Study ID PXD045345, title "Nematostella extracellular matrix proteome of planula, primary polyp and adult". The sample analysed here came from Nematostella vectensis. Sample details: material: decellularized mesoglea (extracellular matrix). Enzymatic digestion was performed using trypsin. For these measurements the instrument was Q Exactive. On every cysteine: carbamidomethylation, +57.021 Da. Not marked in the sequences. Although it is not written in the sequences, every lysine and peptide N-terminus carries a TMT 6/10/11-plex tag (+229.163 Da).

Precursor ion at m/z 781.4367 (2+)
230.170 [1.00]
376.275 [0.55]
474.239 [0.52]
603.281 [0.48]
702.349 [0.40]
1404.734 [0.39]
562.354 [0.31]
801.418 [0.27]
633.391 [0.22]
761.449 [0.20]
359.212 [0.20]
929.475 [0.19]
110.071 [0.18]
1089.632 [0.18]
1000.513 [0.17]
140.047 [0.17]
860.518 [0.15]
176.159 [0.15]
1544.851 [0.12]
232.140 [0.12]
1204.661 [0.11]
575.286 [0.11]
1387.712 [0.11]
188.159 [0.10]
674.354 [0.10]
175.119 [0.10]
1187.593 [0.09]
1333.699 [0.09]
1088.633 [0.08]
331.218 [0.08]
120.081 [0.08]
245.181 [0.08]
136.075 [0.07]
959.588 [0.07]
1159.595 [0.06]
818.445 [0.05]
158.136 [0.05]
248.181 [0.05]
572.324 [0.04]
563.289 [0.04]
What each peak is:
230.170: intact tag
331.218: a1
359.212: b1
376.275: y1
474.239: b2
562.354: y2
575.286: a3
603.281: b3
633.391: y3
674.354: a4
702.349: b4
761.449: y4
801.418: b5
860.518: y5
929.475: b6
959.588: y6
1000.513: b7
1088.633: y7
Leading candidate: EDEVVQAWK
Match confidence: secure, 99%
PTMs: only the fixed ones
Chemical formula: C65[13C]8H114N14[15N]2O21
Mass error: +2.2 ppm
Explained intensity: 68%
Observed mass: 1560.859 Da
Stretches of unproven order: none